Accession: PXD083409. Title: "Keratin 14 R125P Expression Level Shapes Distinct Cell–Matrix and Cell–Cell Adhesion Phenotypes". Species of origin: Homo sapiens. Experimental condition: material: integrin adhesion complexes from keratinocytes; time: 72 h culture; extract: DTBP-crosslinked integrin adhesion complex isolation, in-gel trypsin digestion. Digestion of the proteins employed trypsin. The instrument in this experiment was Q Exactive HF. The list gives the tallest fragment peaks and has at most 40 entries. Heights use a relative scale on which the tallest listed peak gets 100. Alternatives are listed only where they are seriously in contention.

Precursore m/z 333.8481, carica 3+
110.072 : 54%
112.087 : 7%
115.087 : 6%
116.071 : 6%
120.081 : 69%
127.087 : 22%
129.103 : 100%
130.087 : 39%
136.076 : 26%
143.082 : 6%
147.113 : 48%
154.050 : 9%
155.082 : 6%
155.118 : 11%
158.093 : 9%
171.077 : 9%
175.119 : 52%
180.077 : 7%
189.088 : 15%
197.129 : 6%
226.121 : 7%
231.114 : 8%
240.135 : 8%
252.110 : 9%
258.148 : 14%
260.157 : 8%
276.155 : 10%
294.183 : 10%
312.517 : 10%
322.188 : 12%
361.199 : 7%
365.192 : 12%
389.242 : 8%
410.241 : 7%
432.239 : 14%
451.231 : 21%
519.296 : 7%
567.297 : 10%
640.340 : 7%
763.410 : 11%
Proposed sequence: M[+15.9949]VINHLEK
Chance of being right: 99%
Competing matches: n/a
Modifications: oxidation on M1
Theoretical neutral mass: 998.5219 Da
Share of listed intensity explained: 44%
Bond coverage: 4 of 7
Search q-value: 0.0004
Protein: T-complex protein 1 subunit theta (CCT8, P50990)
Location: 55-62
Taxon: Homo sapiens
Observed mass: 998.522 Da
Assigned peaks:
- 110.072: imm H
- 129.103: y1-H2O+
- 130.087: y1-NH3+
- 147.113: y1+
- 258.148: y2-H2O+
- 276.155: y2+
- 312.517: precursor-CH4SO+++
- 365.192: internal INH
- 389.242: y3+
- 410.241: b4-CH4SO+
- 640.340: y5+